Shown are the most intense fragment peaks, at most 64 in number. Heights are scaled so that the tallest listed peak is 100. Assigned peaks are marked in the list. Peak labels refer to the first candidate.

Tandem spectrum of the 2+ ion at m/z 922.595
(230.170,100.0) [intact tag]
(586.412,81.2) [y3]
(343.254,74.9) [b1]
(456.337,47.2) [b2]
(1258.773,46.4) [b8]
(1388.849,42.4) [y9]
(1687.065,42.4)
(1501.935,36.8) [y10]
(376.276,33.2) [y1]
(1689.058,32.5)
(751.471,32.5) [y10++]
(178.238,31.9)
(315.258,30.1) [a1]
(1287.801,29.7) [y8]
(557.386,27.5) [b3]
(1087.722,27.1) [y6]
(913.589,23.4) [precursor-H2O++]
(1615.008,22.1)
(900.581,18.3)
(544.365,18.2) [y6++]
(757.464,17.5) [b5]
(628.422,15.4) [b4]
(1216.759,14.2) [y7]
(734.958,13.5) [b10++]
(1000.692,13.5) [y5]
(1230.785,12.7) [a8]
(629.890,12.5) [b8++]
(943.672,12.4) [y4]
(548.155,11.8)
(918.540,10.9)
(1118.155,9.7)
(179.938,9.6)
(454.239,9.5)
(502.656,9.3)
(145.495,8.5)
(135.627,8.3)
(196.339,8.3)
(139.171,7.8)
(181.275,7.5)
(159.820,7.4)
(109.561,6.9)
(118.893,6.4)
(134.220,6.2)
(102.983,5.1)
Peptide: (+229.16)-IITAESGK(+229.16)PLK(+229.16)
Reliability: confident, 99%
Other contenders: none
Chemical formula: C76[13C]12H153N16[15N]3O22 | Monoisotopic mass: 1843.1751 Da | Intensity explained: 73% | Bond coverage: 9 of 10 | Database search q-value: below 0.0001 | Taxon: Felis catus | Observed mass: 1843.175 Da

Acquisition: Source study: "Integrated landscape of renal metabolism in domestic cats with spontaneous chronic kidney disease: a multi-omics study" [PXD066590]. The biological source of the sample is Felis catus. Experimental condition: material: kidney cortex. Proteins were digested with trypsin. Acquisition instrument: Orbitrap Fusion Lumos.